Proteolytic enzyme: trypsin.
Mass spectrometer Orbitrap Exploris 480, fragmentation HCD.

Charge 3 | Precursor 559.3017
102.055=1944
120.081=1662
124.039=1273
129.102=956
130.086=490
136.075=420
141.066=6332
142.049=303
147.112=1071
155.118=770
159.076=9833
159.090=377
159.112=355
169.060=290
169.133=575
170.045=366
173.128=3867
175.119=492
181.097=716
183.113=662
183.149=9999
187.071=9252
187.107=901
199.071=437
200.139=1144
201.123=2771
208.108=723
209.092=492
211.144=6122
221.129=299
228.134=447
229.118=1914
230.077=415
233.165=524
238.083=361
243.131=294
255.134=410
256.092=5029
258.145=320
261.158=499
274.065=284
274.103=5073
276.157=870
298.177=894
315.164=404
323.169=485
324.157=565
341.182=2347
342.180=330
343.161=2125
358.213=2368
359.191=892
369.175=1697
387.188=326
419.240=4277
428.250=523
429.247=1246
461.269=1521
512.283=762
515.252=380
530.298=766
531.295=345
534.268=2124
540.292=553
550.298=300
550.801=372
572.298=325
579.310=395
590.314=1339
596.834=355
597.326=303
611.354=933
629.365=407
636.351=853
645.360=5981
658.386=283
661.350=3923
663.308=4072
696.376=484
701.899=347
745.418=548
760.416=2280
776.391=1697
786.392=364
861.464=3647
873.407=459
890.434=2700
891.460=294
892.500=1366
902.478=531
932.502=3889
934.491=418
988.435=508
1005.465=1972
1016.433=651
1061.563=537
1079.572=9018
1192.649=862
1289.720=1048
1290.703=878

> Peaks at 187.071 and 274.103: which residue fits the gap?
A residue mass of 87.032, that of serine (S), matches the observed gap of 87.032.

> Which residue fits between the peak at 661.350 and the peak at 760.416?
The two peaks differ by 99.066; this matches valine (V), residue mass 99.068.

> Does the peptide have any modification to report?
No modification to report.

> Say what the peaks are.
102.055: imm(E); 120.081: imm(F); 129.102: y1-18; 130.086: y1-17; 147.112: y1; 159.076: a2; 169.060: b2-18; 173.128: internal SL-28; 183.113: internal SL-18; 183.149: internal LP-28; 187.071: b2; 201.123: internal SL; 211.144: internal LP; 233.165: internal IF-28; 256.092: b3-18; 258.145: y2-18; 261.158: internal IF; 274.103: b3; 276.157: y2; 298.177: internal SLP; 315.164: internal EGK; 358.213: internal PIF; 359.191: a4; 369.175: b4-18; 387.188: b4; 429.247: internal PIFA; 461.269: y4; 530.298: internal PIFAT; 531.295: y10-18^2+; 540.292: y10^2+; 572.298: y5-18; 579.310: b6-18; 590.314: y5; 596.834: y11^2+; 597.326: b6; 629.365: internal PIFATV; 636.351: y12-18^2+; 645.360: y12^2+; 661.350: y6; 701.899: y13^2+; 745.418: y14^2+; 760.416: y7; 861.464: y8; 932.502: y9; 1061.563: y10-18; 1079.572: y10; 1192.649: y11; 1289.720: y12

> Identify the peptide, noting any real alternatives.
{"GESLPIFATVAEGKEK": "99%"}
Likely interfering peptide: LDNLEDPFR, charge 2, m/z 559.78; its peaks: 175.119: y1; 229.118: b2; 343.161: b3; 419.240: y3; 534.268: y4; 663.308: y5; 776.391: y6; 890.434: y7; 1005.465: y8